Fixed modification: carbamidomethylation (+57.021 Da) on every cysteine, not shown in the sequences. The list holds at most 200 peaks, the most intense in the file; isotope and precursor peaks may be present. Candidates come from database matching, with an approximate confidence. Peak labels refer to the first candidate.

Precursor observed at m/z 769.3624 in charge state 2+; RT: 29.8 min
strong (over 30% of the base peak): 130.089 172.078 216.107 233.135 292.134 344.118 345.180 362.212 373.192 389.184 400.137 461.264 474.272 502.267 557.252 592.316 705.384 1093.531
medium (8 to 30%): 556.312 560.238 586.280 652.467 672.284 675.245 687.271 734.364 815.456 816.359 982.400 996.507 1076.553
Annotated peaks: y3 = 362.212, y4 = 461.264, y5 = 592.316, y6 = 705.384, y8 = 996.507, y9 = 1093.531, y1-NH3 = 130.089, y3-NH3 = 345.180, y7-H2O = 815.456, y9-NH3 = 1076.553, b7-H2O = 687.271, GGND internal = 344.118, QLM internal = 373.192, PYQL internal = 502.267
Candidate sequences:
1. TGGNDPYQLMVNTK (90%)
Formula: C65H104N18O23S | Mass error: -9.1 ppm | Explained intensity: 46% | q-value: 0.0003 | Source protein: Flagellar hook-associated protein 2 (fliD, P96786) | Position in protein: 172-185 | Organism: Helicobacter pylori | Neutral mass: 1536.710 Da | Residues whose order the peaks leave open: T1-D5, Y7-Q8, N12-K14

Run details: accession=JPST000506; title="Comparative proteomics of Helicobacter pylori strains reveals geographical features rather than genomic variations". Sample conditions: organism: Helicobacter pylori. The proteins were cleaved with trypsin.